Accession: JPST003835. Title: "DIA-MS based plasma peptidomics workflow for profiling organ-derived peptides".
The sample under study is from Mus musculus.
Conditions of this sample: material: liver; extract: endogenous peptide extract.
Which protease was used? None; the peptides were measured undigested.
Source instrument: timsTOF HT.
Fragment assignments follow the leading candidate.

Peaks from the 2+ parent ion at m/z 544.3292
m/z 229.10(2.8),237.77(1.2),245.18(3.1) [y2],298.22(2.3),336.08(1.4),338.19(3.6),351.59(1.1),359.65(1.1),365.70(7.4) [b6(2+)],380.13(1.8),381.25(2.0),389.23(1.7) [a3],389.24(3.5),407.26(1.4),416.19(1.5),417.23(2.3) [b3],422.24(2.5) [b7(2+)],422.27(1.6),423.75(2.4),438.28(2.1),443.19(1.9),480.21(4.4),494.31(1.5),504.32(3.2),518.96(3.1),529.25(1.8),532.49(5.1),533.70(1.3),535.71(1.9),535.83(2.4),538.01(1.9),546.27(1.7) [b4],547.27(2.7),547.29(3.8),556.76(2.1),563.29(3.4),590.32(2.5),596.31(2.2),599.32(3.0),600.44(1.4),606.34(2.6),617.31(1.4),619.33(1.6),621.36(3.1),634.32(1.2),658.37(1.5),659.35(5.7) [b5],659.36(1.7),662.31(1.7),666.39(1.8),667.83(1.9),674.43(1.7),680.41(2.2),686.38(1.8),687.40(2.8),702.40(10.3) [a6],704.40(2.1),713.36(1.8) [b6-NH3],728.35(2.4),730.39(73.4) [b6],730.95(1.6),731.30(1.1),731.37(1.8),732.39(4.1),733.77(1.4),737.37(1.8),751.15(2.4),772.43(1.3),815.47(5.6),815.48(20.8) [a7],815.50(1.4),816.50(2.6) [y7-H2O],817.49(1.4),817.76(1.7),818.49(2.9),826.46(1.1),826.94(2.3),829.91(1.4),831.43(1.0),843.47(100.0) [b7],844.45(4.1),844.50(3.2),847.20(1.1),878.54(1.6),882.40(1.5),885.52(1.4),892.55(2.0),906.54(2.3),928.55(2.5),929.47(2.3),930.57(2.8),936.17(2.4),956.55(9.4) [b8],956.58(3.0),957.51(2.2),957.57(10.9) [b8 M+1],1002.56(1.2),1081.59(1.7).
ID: PRYELALIL
Certainty: 98%
Runners-up: -
Modified residues: none; Formula: C52H86N12O13; Calculated mass: 1086.6437 Da; Precursor error: +0.1 ppm; Backbone bonds with an ion: 6 of 8; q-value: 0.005; Residues whose order the peaks leave open: P1-Y3